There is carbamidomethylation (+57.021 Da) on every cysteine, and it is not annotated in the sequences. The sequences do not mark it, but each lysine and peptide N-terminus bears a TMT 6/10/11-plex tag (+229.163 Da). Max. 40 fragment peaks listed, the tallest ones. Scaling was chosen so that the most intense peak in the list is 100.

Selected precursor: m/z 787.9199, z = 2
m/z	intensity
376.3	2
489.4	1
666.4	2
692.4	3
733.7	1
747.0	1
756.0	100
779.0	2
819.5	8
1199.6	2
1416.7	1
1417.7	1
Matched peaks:
376.3	y1
489.4	y2
779.0	precursor-H2O^2
819.5	y5
1199.6	b8
What it could be:
* YM(ox)TDGCLLK [fairly high, 90%]
Calculated monoisotopic mass: 1573.8250 Da
Share of listed intensity explained: 13%
Bonds covered: 3 of 8
Source protein: Probable ATP-dependent RNA helicase DHX40 (DHX40, Q8IX18)
Protein's organism: Homo sapiens
Measured neutral mass: 1573.825 Da
Residues the ladder does not order: Y1-D4, G5-L7

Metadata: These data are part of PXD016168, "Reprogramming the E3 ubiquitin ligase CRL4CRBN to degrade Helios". The sample comes from Homo sapiens. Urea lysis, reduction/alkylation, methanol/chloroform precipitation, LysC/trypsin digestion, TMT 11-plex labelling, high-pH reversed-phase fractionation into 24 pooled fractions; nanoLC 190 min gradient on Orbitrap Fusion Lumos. Sample conditions: run type: fraction series; strain: Jurkat; material: cells; health: T-cell acute lymphoblastic leukemia cell line; time: 4 hours; tmt channels: vehicle (DMSO) x3, ALV1 1 µM, ALV2 1 µM; fraction: 9. The protein sample was treated with trypsin for digestion. The spectra come from Orbitrap Fusion Lumos, and fragmentation was by CID. MS2 resolution: low (0.5 m/z tolerance).